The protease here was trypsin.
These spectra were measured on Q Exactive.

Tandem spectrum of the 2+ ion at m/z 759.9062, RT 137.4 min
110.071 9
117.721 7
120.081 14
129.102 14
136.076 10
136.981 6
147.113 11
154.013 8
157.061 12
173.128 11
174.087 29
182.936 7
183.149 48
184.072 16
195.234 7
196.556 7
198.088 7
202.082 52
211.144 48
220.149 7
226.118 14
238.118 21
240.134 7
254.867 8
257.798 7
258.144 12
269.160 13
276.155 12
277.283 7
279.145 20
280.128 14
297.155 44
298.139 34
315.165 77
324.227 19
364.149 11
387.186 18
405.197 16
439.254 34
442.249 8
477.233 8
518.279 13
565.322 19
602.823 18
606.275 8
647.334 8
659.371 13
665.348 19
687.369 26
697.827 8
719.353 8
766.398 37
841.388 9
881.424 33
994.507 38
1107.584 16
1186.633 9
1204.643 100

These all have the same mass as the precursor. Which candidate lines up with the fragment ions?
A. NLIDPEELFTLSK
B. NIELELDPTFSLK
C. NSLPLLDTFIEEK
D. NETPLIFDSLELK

C, i.e. NSLPLLDTFIEEK.

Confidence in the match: firm
Labelled peaks: 1204.643: y10 | 315.165: b3 | 202.082: b2 | 211.144: LP internal | 183.149: LP-CO internal | 297.155: b3-H2O | 994.507: y8 | 766.398: y6 | 298.139: b3-NH3 | 439.254: PLLD internal | 881.424: y7 | 174.087: a2 | 687.369: PLLDTF internal | 324.227: LPL internal | 665.348: y5 | 387.186: y3-H2O | 602.823: y10^2 | 405.197: y3 | 1107.584: y9 | 184.072: b2-H2O | 129.102: y1-H2O | 120.081: Imm-F | 659.371: y11^2 | 518.279: y4 | 276.155: y2 | 258.144: y2-H2O | 364.149: DTF internal | 147.113: y1 | 1186.633: y10-H2O | 477.233: LDTF internal | 647.334: y5-H2O